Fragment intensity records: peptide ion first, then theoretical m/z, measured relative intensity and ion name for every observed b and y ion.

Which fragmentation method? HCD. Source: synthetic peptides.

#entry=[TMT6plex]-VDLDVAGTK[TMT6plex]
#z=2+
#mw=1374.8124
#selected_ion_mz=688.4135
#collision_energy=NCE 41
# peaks
mz:329.239, ab:230, label:b1
mz:376.276, ab:260, label:y1
mz:444.266, ab:689, label:b2
mz:477.323, ab:110, label:y2
mz:534.345, ab:340, label:y3
mz:557.350, ab:100, label:b3
mz:605.382, ab:320, label:y4
mz:672.377, ab:999, label:b4
mz:704.450, ab:300, label:y5
mz:771.445, ab:230, label:b5
mz:819.477, ab:110, label:y6
mz:842.482, ab:170, label:b6
mz:899.504, ab:70, label:b7
mz:932.561, ab:120, label:y7
mz:1000.551, ab:30, label:b8
mz:1047.588, ab:100, label:y8

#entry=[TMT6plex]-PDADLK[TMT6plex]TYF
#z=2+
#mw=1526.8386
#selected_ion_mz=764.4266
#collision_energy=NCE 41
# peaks
mz:166.086, ab:10, label:y1
mz:329.150, ab:10, label:y2
mz:442.250, ab:679, label:b2
mz:513.287, ab:110, label:b3
mz:549.832, ab:80, label:b6++
mz:600.355, ab:50, label:b7++
mz:628.314, ab:999, label:b4
mz:681.887, ab:30, label:b8++
mz:741.398, ab:220, label:b5
mz:787.455, ab:160, label:y4
mz:900.539, ab:230, label:y5
mz:1015.566, ab:90, label:y6
mz:1086.603, ab:120, label:y7
mz:1201.630, ab:30, label:y8

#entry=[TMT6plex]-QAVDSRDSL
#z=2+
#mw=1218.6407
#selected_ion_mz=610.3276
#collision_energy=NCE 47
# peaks
mz:132.102, ab:120, label:y1
mz:219.134, ab:120, label:y2
mz:334.161, ab:20, label:y3
mz:358.229, ab:709, label:b1
mz:429.266, ab:729, label:b2
mz:443.751, ab:40, label:b6++
mz:490.262, ab:50, label:y4
mz:501.264, ab:70, label:b7++
mz:528.334, ab:340, label:b3
mz:544.780, ab:20, label:b8++
mz:577.294, ab:999, label:y5
mz:643.361, ab:709, label:b4
mz:692.321, ab:50, label:y6
mz:730.393, ab:90, label:b5
mz:791.389, ab:30, label:y7
mz:862.427, ab:70, label:y8

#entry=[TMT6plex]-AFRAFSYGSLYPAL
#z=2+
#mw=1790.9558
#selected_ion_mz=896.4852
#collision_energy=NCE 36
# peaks
mz:132.102, ab:30, label:y1
mz:203.139, ab:170, label:y2
mz:300.192, ab:819, label:y3
mz:448.276, ab:20, label:b2
mz:463.255, ab:120, label:y4
mz:536.792, ab:30, label:b7++
mz:565.303, ab:120, label:b8++
mz:604.377, ab:40, label:b3
mz:608.819, ab:999, label:b9++
mz:665.361, ab:729, label:b10++
mz:675.414, ab:10, label:b4
mz:746.893, ab:340, label:b11++
mz:795.419, ab:40, label:b12++
mz:822.482, ab:10, label:b5
mz:830.938, ab:40, label:b13++
mz:909.514, ab:20, label:b6
mz:1072.578, ab:20, label:b7
mz:1129.599, ab:30, label:b8
mz:1216.631, ab:220, label:b9
mz:1329.715, ab:210, label:b10
mz:1492.779, ab:160, label:b11

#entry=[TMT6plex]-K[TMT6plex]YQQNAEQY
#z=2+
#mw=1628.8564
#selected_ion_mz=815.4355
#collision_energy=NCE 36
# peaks
mz:182.081, ab:90, label:y1
mz:310.140, ab:40, label:y2
mz:503.808, ab:360, label:b4++
mz:560.829, ab:999, label:b5++
mz:587.428, ab:270, label:b1
mz:596.348, ab:609, label:b6++
mz:660.869, ab:889, label:b7++
mz:724.899, ab:300, label:b8++
mz:750.491, ab:130, label:b2
mz:878.550, ab:190, label:b3
mz:1006.609, ab:160, label:b4
mz:1120.651, ab:300, label:b5
mz:1191.689, ab:130, label:b6
mz:1320.731, ab:190, label:b7

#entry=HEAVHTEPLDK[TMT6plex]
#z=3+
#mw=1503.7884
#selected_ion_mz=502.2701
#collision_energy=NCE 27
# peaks
mz:267.109, ab:70, label:b2
mz:287.640, ab:140, label:b5++
mz:302.697, ab:20, label:y3++
mz:338.164, ab:230, label:b6++
mz:351.223, ab:999, label:y4++
mz:376.276, ab:170, label:y1
mz:402.685, ab:669, label:b7++
mz:415.745, ab:20, label:y5++
mz:437.214, ab:90, label:b4
mz:451.212, ab:110, label:b8++
mz:491.303, ab:320, label:y2
mz:507.754, ab:90, label:b9++
mz:534.798, ab:40, label:y7++
mz:565.267, ab:50, label:b10++
mz:574.273, ab:110, label:b5
mz:604.387, ab:130, label:y3
mz:619.851, ab:90, label:y9++
mz:684.372, ab:120, label:y10++
mz:701.440, ab:729, label:y4
mz:804.363, ab:180, label:b7
mz:830.482, ab:60, label:y5
mz:931.530, ab:10, label:y6

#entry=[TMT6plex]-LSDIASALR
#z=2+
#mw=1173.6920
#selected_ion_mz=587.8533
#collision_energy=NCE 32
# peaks
mz:175.119, ab:777, label:y1
mz:343.254, ab:333, label:b1
mz:545.313, ab:999, label:b3
mz:630.393, ab:888, label:y6
mz:658.397, ab:222, label:b4
mz:729.434, ab:222, label:b5
mz:816.466, ab:222, label:b6
mz:832.452, ab:333, label:y8
mz:887.504, ab:333, label:b7
mz:1000.588, ab:222, label:b8

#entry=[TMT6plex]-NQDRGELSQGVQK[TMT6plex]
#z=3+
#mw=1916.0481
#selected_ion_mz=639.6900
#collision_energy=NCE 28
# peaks
mz:252.671, ab:120, label:y2++
mz:344.213, ab:210, label:b1
mz:372.204, ab:220, label:b4++
mz:376.276, ab:759, label:y1
mz:400.714, ab:40, label:b5++
mz:465.236, ab:370, label:b6++
mz:472.272, ab:140, label:b2
mz:504.334, ab:999, label:y2
mz:521.778, ab:110, label:b7++
mz:565.294, ab:160, label:b8++
mz:587.299, ab:639, label:b3
mz:603.403, ab:250, label:y3
mz:629.323, ab:300, label:b9++
mz:657.834, ab:529, label:b10++
mz:660.424, ab:839, label:y4
mz:665.886, ab:519, label:y10++
mz:707.368, ab:240, label:b11++
mz:723.399, ab:90, label:y11++
mz:771.397, ab:300, label:b12++
mz:787.428, ab:110, label:y12++
mz:788.483, ab:190, label:y5
mz:800.421, ab:50, label:b5
mz:875.515, ab:260, label:y6
mz:929.464, ab:100, label:b6
mz:988.599, ab:160, label:y7
mz:1042.548, ab:90, label:b7
mz:1129.580, ab:70, label:b8
mz:1174.663, ab:170, label:y9
mz:1314.660, ab:100, label:b10
mz:1413.728, ab:70, label:b11
mz:1541.787, ab:40, label:b12

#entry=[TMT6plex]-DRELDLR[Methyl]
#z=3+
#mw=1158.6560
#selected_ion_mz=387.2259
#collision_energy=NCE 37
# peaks
mz:189.135, ab:320, label:y1
mz:251.153, ab:110, label:b2++
mz:302.219, ab:999, label:y2
mz:315.674, ab:80, label:b3++
mz:345.197, ab:140, label:b1
mz:372.216, ab:40, label:b4++
mz:408.240, ab:40, label:y6++
mz:417.246, ab:200, label:y3
mz:429.730, ab:310, label:b5++
mz:486.272, ab:20, label:b6++
mz:530.330, ab:50, label:y4
mz:630.341, ab:10, label:b3
mz:659.372, ab:40, label:y5